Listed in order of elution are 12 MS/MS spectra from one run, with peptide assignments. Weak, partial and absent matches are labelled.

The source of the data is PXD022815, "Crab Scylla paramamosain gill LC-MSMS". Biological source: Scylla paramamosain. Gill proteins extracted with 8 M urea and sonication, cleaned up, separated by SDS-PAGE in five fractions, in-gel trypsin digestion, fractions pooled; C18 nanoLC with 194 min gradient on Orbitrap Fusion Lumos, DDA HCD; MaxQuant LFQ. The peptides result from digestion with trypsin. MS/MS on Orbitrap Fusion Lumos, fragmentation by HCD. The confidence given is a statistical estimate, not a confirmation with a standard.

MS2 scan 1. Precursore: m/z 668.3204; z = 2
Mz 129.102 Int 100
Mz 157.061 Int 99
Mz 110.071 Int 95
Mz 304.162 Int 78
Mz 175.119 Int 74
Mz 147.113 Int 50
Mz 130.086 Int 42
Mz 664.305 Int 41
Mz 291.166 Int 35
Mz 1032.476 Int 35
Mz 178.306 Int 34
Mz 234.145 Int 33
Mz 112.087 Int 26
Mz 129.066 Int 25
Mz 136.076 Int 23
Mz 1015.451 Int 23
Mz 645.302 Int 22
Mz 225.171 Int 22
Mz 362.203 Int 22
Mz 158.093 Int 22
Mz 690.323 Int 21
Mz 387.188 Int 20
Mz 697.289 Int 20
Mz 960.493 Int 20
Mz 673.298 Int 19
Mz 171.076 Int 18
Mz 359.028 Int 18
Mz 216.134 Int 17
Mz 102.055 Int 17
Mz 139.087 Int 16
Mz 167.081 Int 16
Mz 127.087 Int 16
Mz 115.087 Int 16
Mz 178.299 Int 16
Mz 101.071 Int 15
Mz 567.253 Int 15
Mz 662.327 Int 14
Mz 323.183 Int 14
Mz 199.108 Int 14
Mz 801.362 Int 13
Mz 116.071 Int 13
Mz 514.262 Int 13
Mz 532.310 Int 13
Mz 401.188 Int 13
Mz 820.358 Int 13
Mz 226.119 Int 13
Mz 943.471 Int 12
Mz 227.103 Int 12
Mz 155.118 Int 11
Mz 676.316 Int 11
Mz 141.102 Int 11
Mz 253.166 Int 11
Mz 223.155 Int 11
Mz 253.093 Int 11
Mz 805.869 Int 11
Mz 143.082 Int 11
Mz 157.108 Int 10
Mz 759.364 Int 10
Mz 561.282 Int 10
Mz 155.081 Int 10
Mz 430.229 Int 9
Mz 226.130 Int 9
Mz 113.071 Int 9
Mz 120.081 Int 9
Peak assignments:
101.071  immonium Q
102.055  immonium E
112.087  immonium R-NH3
157.108  y_1-H2O
158.093  y_1-NH3
175.119  y_1
253.166  b_2-NH3
304.162  y_2
561.282  b_4
662.327  a_5
673.298  b_5-NH3
690.323  b_5
1015.451  b_8-NH3
1032.476  b_8
Proposed peptide: RLM[Dioxidation]QELNDER
Certainty: tentative, 40%
Other candidates: none

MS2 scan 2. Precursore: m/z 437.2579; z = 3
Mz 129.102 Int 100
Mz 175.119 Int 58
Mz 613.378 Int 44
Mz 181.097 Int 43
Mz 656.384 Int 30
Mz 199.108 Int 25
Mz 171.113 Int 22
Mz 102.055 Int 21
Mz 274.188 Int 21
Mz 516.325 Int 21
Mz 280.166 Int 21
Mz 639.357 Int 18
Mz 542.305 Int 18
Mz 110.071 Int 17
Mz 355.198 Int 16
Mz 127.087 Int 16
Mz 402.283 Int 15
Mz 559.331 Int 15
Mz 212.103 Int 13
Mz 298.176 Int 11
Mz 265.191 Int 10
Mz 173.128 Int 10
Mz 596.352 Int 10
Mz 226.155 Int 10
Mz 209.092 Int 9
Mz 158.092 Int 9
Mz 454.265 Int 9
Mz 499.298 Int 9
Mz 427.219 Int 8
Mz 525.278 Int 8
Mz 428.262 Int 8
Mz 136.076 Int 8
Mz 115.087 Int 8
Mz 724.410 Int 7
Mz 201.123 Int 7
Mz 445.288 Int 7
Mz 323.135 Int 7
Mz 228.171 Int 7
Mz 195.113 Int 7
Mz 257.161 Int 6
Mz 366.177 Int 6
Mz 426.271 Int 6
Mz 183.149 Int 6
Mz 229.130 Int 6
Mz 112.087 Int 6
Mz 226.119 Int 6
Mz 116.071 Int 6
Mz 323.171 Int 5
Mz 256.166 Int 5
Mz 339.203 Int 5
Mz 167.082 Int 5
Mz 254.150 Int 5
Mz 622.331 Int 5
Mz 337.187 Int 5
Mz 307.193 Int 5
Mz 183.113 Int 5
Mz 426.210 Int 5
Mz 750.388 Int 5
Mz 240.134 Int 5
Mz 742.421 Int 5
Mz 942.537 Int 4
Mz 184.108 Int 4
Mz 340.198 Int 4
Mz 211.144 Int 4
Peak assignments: nothing assigned
Proposed peptide: unassigned

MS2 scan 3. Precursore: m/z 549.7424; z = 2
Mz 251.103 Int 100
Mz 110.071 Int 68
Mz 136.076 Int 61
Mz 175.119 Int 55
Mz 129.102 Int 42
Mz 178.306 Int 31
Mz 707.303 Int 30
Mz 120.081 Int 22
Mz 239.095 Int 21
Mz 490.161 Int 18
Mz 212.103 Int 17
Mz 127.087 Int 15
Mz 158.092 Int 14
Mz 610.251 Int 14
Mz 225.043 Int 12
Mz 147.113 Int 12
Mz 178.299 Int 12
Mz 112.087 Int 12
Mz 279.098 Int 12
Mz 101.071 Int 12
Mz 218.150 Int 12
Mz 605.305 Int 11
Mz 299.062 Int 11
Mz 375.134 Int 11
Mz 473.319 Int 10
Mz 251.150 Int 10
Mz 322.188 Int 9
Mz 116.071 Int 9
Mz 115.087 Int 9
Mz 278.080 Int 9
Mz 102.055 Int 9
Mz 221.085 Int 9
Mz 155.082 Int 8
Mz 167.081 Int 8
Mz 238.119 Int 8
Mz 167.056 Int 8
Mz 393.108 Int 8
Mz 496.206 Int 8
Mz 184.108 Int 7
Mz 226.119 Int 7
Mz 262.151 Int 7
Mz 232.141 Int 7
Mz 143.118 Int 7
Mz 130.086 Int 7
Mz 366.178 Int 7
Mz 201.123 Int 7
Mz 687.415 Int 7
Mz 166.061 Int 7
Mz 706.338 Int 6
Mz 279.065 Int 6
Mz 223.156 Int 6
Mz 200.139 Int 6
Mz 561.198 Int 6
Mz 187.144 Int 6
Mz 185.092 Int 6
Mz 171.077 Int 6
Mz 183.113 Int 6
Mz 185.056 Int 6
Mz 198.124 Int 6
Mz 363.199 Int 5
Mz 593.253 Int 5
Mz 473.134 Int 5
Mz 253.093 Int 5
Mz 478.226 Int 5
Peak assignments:
129.102  y_1-H2O
130.086  y_1-NH3
136.076  immonium Y
147.113  y_1
200.139  y_2-H2O
201.123  y_2-NH3
218.150  y_2
251.103  a_2
279.098  b_2
375.134  PNM[Dioxidation] internal
393.108  NM[Dioxidation]D internal
490.161  PNM[Dioxidation]D internal
496.206  y_4
561.198  PNM[Dioxidation]DA internal
610.251  y_5
707.303  y_6
Proposed peptide: DYIPNM[Dioxidation]DAK
Certainty: leaning, 70%
Other candidates: none

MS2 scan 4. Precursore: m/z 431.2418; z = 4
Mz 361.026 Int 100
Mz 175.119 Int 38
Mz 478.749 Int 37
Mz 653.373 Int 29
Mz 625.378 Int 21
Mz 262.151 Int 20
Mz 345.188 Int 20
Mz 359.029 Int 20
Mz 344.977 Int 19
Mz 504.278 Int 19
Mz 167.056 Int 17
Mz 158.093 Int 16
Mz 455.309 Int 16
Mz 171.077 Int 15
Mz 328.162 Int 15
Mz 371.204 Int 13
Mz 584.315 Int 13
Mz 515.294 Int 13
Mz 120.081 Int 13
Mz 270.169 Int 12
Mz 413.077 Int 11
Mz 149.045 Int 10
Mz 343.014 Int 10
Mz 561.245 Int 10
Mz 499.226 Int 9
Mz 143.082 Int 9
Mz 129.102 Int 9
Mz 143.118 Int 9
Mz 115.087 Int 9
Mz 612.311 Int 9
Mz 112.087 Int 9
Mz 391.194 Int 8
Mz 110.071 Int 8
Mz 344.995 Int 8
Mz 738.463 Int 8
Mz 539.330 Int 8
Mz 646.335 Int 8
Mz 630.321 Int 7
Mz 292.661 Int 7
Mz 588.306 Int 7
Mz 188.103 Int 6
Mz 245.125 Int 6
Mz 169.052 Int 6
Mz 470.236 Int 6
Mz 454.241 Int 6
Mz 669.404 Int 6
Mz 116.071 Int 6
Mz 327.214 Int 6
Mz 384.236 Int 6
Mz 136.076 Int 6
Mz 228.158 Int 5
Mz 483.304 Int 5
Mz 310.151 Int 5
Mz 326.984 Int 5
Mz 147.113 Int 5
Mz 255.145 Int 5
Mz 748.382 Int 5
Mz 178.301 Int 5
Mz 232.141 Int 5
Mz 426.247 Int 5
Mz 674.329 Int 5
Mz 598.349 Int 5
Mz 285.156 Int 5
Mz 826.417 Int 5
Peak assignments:
112.087  immonium R-NH3
143.118  a_2
158.093  y_1-NH3
175.119  y_1
232.141  y_2
327.214  b_3
328.162  y_3-NH3
345.188  y_3
384.236  b_4
426.247  RGVP[Oxidation] internal
455.309  a_5
470.236  y_9-NH3(2+)
478.749  y_9(2+)
483.304  b_5
499.226  P[Oxidation]GRDG internal
515.294  y_5
612.311  y_6-H2O
625.378  a_7
630.321  y_6
653.373  b_7
826.417  y_8-NH3
Proposed peptide: GLRGVP[Oxidation]GIP[Oxidation]GRDGIP[Oxidation]GR
Certainty: leaning, 75%
Other candidates: none

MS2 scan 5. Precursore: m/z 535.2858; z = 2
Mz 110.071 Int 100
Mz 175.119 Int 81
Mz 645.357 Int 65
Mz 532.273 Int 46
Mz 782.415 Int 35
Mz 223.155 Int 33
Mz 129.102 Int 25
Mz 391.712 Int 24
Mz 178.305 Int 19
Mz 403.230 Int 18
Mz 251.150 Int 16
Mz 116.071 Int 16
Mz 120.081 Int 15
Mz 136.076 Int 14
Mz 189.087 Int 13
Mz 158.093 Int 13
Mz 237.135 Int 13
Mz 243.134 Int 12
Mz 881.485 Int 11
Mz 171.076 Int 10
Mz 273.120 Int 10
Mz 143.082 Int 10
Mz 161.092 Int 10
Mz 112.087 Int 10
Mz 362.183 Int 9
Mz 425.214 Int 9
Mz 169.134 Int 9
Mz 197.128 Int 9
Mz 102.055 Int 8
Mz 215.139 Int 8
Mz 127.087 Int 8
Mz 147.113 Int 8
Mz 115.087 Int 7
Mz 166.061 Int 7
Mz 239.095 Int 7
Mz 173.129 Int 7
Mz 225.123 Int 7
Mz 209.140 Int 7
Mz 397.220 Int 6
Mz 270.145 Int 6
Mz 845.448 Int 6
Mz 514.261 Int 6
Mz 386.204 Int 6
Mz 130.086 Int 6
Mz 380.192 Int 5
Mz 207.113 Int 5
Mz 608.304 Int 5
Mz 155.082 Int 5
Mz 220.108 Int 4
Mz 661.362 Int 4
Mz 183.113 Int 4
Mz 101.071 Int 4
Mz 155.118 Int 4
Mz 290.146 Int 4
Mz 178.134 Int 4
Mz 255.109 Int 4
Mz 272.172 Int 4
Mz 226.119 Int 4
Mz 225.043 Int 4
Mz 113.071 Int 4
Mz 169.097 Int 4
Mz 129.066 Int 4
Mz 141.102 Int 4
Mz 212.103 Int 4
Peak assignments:
102.055  immonium E
110.071  immonium H
112.087  immonium R-NH3
158.093  y_1-NH3
161.092  a_2
171.076  b_2-H2O
175.119  y_1
189.087  b_2
209.140  VH-CO internal
215.139  IE-CO internal
223.155  HI-CO internal
225.123  IE-H2O internal
237.135  VH internal
243.134  IE internal
251.150  HI internal
270.145  b_3-H2O
273.120  y_2-NH3
290.146  y_2
362.183  HIE-H2O internal
380.192  HIE internal
386.204  y_3-NH3
391.712  y_6(2+)
397.220  a_4
403.230  y_3
425.214  b_4
514.261  y_4-H2O
532.273  y_4
645.357  y_5
782.415  y_6
881.485  y_7
Proposed peptide: STVHIELDR
Certainty: confident, 99%
Other candidates: none
Share of listed intensity explained: 71%
Backbone bonds with an ion: 7 of 8

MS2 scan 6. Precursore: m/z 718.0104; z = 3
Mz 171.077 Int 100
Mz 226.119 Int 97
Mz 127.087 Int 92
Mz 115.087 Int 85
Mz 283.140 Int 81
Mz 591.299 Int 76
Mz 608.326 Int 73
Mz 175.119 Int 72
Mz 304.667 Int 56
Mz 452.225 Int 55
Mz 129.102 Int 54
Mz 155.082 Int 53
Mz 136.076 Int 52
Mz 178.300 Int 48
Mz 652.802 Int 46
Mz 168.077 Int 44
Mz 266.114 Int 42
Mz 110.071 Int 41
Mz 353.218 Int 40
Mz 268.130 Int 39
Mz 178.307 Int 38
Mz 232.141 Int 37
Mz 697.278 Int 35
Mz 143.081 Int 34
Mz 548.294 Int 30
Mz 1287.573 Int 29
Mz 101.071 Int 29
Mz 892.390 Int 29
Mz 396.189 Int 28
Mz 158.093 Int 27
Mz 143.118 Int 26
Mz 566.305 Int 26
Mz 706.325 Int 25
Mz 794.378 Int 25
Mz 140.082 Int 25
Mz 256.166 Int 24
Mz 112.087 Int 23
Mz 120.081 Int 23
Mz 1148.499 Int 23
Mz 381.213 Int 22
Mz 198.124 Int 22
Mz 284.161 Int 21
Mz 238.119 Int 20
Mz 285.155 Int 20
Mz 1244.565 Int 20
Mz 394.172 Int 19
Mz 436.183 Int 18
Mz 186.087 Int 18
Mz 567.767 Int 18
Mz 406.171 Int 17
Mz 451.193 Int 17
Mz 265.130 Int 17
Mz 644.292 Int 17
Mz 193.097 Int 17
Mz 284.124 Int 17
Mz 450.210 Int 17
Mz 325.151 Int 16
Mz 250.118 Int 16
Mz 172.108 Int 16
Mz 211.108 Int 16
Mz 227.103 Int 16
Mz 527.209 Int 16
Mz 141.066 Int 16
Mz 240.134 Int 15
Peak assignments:
101.071  a_1
112.087  immonium R-NH3
136.076  immonium Y
158.093  a_2
168.077  b_2-H2O
175.119  y_1
186.087  b_2
232.141  y_2
265.130  b_3-H2O
266.114  b_3-NH3
268.130  GPP[Oxidation] internal
283.140  b_3
284.161  P[Oxidation]GL internal
304.667  y_5(2+)
325.151  GPP[Oxidation]G internal
381.213  PP[Oxidation]GL internal
394.172  b_4-NH3
396.189  QGPP[Oxidation] internal
450.210  b_5-H2O
451.193  b_5-NH3
527.209  PQGED internal
567.767  y_10(2+)
591.299  y_5-NH3
608.326  y_5
644.292  y_12-NH3(2+)
652.802  y_12(2+)
706.325  y_6-NH3
794.378  y_15(2+)
892.390  y_8-NH3
1287.573  y_12-NH3
Proposed peptide: QGPQGPP[Oxidation]GLP[Oxidation]GPQGEDGYRGR
Certainty: tentative, 40%
Other candidates: none

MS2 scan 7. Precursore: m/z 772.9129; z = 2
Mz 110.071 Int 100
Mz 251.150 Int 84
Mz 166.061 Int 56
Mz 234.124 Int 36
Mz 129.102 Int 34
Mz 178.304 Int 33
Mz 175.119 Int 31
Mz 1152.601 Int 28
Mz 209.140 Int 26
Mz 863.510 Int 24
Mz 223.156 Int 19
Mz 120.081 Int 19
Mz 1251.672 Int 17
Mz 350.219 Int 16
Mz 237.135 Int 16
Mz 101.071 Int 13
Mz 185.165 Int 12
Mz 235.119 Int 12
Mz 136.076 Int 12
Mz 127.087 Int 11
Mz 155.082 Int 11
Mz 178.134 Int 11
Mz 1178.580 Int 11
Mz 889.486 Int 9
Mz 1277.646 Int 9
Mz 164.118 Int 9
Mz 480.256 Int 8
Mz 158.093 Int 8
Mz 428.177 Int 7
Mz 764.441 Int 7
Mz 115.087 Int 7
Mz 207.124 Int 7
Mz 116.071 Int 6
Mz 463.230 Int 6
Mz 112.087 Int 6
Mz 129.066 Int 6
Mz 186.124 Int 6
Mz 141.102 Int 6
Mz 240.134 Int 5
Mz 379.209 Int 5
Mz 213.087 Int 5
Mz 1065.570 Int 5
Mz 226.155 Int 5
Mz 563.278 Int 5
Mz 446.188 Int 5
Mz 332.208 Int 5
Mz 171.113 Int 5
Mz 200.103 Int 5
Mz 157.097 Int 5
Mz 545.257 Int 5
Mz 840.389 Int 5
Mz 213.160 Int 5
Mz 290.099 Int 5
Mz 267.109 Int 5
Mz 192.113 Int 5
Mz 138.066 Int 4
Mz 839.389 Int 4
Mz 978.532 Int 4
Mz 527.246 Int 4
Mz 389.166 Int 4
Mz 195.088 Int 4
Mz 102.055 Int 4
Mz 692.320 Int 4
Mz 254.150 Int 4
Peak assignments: nothing assigned
Proposed peptide: no reliable match

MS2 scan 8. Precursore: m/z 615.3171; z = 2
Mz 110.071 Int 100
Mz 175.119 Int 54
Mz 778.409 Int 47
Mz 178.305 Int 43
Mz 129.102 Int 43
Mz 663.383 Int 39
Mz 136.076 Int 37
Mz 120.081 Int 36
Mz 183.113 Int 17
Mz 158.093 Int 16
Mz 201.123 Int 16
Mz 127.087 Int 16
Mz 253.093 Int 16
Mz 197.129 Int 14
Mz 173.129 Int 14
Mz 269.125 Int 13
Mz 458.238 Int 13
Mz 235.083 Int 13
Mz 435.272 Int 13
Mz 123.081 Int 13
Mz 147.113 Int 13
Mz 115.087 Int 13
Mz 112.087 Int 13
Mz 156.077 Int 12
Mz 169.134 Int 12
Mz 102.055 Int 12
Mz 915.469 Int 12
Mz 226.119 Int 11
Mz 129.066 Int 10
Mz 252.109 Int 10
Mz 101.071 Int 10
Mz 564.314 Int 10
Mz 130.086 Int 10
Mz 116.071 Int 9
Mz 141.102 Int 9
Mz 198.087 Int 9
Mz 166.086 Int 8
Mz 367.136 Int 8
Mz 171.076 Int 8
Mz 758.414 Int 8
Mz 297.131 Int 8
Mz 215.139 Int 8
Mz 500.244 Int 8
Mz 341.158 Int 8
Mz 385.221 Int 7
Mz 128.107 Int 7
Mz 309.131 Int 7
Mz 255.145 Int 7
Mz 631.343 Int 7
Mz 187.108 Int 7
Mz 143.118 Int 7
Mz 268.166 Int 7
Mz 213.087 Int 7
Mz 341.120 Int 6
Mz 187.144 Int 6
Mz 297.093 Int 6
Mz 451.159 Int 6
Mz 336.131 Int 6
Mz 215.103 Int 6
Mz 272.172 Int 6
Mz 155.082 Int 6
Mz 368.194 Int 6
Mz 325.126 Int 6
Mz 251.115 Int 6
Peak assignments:
102.055  immonium E
110.071  immonium H
112.087  immonium R-NH3
120.081  immonium F
166.086  y_1
173.129  a_2
183.113  b_2-H2O
201.123  b_2
367.136  NHD internal
385.221  VER internal
435.272  y_3
458.238  y_7(2+)
500.244  DVER internal
564.314  y_4
663.383  y_5
778.409  y_6
915.469  y_7
Proposed peptide: VTNHDVERLF
Certainty: confident, 99%
Other candidates: none
Share of listed intensity explained: 40%
Backbone bonds with an ion: 7 of 9

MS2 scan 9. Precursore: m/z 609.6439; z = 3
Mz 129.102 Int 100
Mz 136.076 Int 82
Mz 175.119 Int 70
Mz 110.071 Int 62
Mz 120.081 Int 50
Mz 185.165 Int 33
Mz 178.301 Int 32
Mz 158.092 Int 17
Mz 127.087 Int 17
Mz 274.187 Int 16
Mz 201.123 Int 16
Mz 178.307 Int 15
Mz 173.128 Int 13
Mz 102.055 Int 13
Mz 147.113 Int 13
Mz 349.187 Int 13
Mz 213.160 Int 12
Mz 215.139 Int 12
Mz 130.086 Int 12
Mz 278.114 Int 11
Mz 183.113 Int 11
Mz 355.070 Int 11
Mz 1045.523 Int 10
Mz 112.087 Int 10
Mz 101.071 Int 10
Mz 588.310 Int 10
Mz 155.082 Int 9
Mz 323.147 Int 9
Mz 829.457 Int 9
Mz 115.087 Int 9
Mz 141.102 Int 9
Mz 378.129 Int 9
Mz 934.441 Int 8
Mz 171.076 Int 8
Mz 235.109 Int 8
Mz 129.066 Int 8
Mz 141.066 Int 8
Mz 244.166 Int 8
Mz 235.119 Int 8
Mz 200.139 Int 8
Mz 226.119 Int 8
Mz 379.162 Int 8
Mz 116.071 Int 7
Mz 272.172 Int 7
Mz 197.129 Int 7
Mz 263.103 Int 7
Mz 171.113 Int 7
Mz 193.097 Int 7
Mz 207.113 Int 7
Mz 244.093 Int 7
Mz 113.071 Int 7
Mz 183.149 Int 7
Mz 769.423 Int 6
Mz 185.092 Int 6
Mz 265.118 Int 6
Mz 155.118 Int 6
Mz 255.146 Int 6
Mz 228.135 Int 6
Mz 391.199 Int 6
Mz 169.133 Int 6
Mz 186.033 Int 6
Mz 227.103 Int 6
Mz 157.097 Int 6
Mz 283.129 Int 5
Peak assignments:
101.071  immonium Q
102.055  immonium E
112.087  immonium R-NH3
120.081  immonium F
158.092  y_1-NH3
175.119  y_1
274.187  y_2
391.199  b_3
588.310  y_5
829.457  y_7
1045.523  y_9
Proposed peptide: KFDDFKTDLQANEVR picked at isotope +1
Certainty: leaning, 80%
Other candidates: none

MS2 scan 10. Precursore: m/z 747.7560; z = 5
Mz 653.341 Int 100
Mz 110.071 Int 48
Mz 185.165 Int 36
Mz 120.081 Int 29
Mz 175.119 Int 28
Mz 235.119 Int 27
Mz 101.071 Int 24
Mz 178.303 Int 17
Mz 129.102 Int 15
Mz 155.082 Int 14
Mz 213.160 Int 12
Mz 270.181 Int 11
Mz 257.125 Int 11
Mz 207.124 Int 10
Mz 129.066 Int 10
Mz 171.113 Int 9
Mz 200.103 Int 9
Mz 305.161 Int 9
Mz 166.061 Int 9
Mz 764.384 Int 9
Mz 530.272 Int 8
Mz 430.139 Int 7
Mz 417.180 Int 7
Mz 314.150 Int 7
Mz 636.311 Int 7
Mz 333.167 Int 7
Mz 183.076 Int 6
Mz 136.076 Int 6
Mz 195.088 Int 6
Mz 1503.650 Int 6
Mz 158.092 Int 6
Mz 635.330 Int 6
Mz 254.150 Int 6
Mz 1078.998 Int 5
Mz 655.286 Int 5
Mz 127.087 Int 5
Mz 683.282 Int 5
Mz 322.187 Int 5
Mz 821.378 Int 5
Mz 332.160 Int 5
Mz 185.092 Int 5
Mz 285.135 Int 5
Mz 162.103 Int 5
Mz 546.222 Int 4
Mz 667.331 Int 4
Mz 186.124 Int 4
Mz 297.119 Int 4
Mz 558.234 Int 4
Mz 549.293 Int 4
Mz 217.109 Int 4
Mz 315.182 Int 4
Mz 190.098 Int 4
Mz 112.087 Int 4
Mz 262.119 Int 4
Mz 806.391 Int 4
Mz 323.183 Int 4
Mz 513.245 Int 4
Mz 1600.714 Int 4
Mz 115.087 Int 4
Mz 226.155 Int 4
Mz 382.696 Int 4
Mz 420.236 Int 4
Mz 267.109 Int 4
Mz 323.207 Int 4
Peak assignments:
101.071  immonium Q
110.071  immonium H
112.087  immonium R-NH3
120.081  immonium F
129.066  GA internal
158.092  y_1-NH3
171.113  LG internal
175.119  y_1
185.092  PS internal
185.165  a_2
186.124  GK internal
195.088  HG internal
200.103  AQ internal
207.124  PH-CO internal
213.160  b_2
235.119  PH internal
257.125  GAQ internal
262.119  FN internal
267.109  EH internal
270.181  b_3
285.135  HF internal
305.161  y_2-NH3
314.150  PSF-H2O internal
322.187  y_2
323.183  HGK internal
323.207  b_4-H2O
332.160  PSF internal
420.236  PHGK internal
430.139  M[Dioxidation]EH internal
635.330  y_5-H2O
636.311  y_5-NH3
653.341  y_5
Proposed peptide: VLGAQADPHGKFNMPP[Oxidation]GVM[Dioxidation]EHFETATRDPSFFR
Certainty: doubtful, 20%
Other candidates: VLGAQADPHGKFNM[Oxidation]PPGVM[Dioxidation]EHFETATRDPSFFR (doubtful, 10%)

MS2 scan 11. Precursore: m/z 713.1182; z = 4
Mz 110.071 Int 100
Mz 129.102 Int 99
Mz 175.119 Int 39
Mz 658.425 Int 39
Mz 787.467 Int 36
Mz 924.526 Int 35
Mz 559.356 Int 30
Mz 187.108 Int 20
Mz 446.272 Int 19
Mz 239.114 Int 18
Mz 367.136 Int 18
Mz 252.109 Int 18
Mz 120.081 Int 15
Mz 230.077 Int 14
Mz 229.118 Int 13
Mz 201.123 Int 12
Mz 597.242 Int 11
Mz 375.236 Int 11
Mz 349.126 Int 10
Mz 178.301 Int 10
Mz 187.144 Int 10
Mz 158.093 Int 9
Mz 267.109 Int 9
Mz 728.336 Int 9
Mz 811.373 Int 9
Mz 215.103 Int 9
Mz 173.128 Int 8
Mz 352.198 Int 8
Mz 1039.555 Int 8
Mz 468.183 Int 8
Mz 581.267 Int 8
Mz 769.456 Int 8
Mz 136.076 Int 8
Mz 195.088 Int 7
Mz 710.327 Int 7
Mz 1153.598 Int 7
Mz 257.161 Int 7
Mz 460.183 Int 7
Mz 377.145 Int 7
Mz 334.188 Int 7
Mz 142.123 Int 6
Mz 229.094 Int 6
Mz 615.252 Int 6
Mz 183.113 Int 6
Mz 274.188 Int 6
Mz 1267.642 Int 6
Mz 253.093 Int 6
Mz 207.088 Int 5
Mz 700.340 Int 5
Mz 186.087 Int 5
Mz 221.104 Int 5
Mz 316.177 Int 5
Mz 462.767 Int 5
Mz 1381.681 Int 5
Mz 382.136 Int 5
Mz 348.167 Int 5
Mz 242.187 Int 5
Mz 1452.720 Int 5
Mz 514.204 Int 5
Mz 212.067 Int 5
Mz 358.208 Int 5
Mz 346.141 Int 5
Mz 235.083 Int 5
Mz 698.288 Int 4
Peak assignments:
110.071  immonium H
120.081  immonium F
158.093  y_1-NH3
173.128  TV-CO internal
175.119  y_1
183.113  TV-H2O internal
186.087  AN internal
187.144  a_2
201.123  TV internal
221.104  TH-H2O internal
229.094  NN internal
229.118  IN[Deamidated] internal
230.077  ND internal
239.114  TH internal
242.187  KI internal
252.109  HN internal
253.093  DH internal
257.161  y_2-NH3
267.109  HE internal
274.188  y_2
334.188  b_3-H2O
352.198  b_3
358.208  y_3-NH3
367.136  HND internal
375.236  y_3
377.145  NDF internal
382.136  DHE internal
446.272  y_4
462.767  y_8(2+)
468.183  THND internal
514.204  HNDF internal
559.356  y_5
581.267  b_5
658.425  y_6
700.340  a_6
710.327  b_6-H2O
728.336  b_6
769.456  y_7-H2O
787.467  y_7
811.373  b_7-H2O
924.526  y_8
1039.555  y_9
1153.598  y_10
1267.642  y_11
1381.681  y_12
1452.720  y_13
Proposed peptide: LTHNDFTVKIN[Deamidated]IANNNDHEVLATVR
Certainty: fairly confident, 85%
Other candidates: none
Share of listed intensity explained: 73%
Backbone bonds with an ion: 16 of 24

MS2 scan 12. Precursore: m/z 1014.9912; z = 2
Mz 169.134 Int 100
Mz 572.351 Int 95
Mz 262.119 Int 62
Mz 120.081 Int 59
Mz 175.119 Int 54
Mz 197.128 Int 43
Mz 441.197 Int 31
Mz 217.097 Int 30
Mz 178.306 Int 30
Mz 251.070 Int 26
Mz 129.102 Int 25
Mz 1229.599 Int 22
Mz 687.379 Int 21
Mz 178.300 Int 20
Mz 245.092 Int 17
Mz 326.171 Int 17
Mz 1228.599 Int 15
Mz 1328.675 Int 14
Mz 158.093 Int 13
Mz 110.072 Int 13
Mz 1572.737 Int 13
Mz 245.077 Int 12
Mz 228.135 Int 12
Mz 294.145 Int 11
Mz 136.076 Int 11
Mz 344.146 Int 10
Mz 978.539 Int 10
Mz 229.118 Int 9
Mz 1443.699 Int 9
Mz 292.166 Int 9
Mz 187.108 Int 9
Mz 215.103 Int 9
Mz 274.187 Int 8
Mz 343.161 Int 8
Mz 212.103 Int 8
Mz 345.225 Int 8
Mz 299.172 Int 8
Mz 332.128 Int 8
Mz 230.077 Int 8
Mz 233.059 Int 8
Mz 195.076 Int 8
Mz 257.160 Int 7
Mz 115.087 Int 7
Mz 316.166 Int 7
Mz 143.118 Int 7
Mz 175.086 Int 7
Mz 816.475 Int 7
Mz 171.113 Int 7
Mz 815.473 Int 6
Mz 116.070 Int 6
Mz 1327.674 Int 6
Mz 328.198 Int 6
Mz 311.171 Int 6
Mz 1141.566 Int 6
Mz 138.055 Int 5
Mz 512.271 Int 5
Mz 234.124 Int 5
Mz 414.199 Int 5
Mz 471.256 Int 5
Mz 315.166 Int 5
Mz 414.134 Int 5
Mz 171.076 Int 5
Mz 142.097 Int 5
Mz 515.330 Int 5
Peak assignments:
120.081  immonium F
136.076  immonium Y
158.093  y_1-NH3
175.119  y_1
228.135  GGI internal
230.077  DGG internal
234.124  a_2
245.092  b_2-NH3
257.160  y_2-NH3
262.119  b_2
274.187  y_2
299.172  GGIA internal
311.171  NPV internal
326.171  PVE internal
328.198  y_3-NH3
343.161  DGGI internal
344.146  VED internal
345.225  y_3
414.134  SM[Dioxidation]Y internal
441.197  PVED internal
515.330  y_5
572.351  y_6
687.379  y_7
815.473  y_8
816.475  y_8 iso1
978.539  y_9
1141.566  y_10
1228.599  y_11
1229.599  y_11 iso1
1327.674  y_12
Proposed peptide: FNPVEDVSM[Dioxidation]YKDGGIAVR
Certainty: fairly confident, 90%
Other candidates: none
Share of listed intensity explained: 53%
Backbone bonds with an ion: 12 of 17